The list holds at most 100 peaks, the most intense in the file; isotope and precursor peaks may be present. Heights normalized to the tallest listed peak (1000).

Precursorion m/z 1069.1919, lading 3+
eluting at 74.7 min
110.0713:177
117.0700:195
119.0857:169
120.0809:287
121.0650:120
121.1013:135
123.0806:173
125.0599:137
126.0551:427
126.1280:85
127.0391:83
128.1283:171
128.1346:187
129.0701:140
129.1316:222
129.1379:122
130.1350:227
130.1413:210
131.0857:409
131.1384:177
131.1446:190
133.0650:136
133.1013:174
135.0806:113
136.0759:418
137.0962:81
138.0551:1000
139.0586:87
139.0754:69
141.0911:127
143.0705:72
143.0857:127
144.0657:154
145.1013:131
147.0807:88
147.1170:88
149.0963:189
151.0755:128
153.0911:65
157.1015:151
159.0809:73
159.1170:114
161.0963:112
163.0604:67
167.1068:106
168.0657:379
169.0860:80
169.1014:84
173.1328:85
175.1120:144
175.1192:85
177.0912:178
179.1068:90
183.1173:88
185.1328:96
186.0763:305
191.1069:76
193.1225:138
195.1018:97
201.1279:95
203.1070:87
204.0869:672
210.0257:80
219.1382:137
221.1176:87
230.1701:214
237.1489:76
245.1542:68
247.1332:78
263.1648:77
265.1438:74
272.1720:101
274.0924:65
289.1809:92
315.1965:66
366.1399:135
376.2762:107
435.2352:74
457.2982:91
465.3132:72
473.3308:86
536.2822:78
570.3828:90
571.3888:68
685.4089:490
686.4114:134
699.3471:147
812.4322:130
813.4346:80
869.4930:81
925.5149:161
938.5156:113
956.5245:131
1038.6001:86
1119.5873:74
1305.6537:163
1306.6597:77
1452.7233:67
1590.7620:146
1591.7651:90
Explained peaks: 175.12 y1, 272.17 y2, 435.24 y3, 536.28 y4, 699.35 y5, 812.43 y6, 925.51 y7, 1038.60 y8, 1590.76 y13, 457.30 b2, 570.38 b3, 685.41 b4, 869.49 b6, 956.52 b7, 1119.59 b8, 1305.65 b10, 1452.72 b11, 938.52 b7-H2O, 120.08 imm F, 136.08 imm Y, 230.17 intact tag, 126.13 reporter, 128.13 reporter, 128.13 reporter, 129.13 reporter, 129.14 reporter, 130.14 reporter, 130.14 reporter, 131.14 reporter, 131.14 reporter, 571.39 b3 isotope, 686.41 b4 isotope, 813.43 y6 isotope, 1306.66 b10 isotope, 1591.77 y13 isotope
Assignment: (+229.16)-VQIDPSSYGEFYGGDC(+57.02)YIILYTYPR
Est. probability: 0.99
Modified residues: a TMT 6/10/11-plex tag on the N-terminus and carbamidomethylation on C16
Chemical formula: C146[13C]4H214N31[15N]O44S
Precursor error: +6.9 ppm
Share of listed intensity explained: 35%
Cleavages seen: 17 of 24
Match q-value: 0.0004
Protein match: Scinderin (Scin, Q60604)
Order taken from the database: V1-Q2, P5-S6, G9-E10, G13-Y17

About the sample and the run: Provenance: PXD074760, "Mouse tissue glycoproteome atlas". In terms of species, the sample is from Mus musculus. Recorded for this sample: strain: C57BL/6N; material: small intestine; extract: glycopeptide enriched (ZIC-HILIC); sex: 5 male and 5 female mice plus pooled reference in one TMT set. For digestion, trypsin was used. The instrument in this experiment was Orbitrap Exploris 240; ions were fragmented by HCD.